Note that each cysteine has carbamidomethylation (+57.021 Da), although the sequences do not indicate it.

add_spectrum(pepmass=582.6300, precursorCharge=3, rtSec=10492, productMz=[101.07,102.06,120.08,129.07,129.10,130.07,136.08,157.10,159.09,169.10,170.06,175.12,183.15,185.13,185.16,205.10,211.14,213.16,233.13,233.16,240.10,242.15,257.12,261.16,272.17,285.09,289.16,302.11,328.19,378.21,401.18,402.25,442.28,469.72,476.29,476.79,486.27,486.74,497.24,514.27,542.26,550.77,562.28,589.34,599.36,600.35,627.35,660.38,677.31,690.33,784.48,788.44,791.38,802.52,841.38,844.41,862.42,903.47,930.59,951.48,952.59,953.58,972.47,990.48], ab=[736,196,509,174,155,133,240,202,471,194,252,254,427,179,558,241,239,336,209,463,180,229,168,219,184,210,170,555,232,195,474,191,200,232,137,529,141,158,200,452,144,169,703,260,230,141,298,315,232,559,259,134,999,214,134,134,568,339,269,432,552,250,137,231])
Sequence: WDVLIQQATQCLNR via the M+1 peak (high); else WDVLIQ[Deamidated]QATQCLNR (very low)
Molecular formula: C75H121N23O23S | Intensity explained: 40% | Neutral mass: 1744.868 Da (M+1 peak) | Order taken from the database: W1-D2
Peak annotations (top candidate): 791.38 is y6; 101.07 is imm Q; 562.28 is y4; 862.42 is y7; 690.33 is y5; 302.11 is b2; 401.18 is b3; 159.09 is imm W; 514.27 is b4; 627.35 is b5; 175.12 is y1; 328.19 is internal DVL; 990.48 is y8; 402.25 is y3; 289.16 is y2; 550.77 is y9-H2O++; 486.74 is y8-H2O++; 486.27 is a4; 972.47 is y8-H2O; 844.41 is y7-H2O

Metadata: Sample organism: Homo sapiens. Protease used: trypsin. Precursors were fragmented using HCD.